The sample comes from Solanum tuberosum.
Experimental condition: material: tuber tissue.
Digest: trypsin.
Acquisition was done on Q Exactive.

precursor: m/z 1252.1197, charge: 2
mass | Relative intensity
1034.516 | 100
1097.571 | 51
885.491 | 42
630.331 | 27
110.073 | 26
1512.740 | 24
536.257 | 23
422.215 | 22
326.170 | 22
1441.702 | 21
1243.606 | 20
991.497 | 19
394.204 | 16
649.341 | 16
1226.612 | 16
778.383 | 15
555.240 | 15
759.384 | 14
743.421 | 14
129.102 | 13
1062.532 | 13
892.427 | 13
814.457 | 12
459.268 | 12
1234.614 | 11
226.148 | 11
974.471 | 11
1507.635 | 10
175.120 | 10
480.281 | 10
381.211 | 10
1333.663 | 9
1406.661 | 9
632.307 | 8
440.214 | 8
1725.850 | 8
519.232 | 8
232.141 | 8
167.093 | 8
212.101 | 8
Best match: NLGHNLENVASQEPDAALGNGGLGR (near certain)
Modified residues: none
Elemental formula: C103H167N35O38
Explained intensity: 62%
Bonds covered: 16 of 24
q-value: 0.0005
Observed mass: 2502.225 Da
Order not shown by the fragments: N1-H4, S11-Q12, P14-D15, G19-N20, G21-L23
What each peak is: 175.120 is y1 | 232.141 is y2 | 459.268 is y5 | 630.331 is y7 | 743.421 is y8 | 814.457 is y9 | 885.491 is y10 | 1097.571 is y12 | 1226.612 is y13 | 1441.702 is y15 | 1512.740 is y16 | 1725.850 is y18 | 422.215 is b4 | 536.257 is b5 | 649.341 is b6 | 778.383 is b7 | 892.427 is b8 | 991.497 is b9 | 1062.532 is b10 | 1406.661 is b13 | 519.232 is b5-NH3 | 974.471 is b9-NH3 | 1243.606 is parent-NH3++ | 110.073 is Imm-H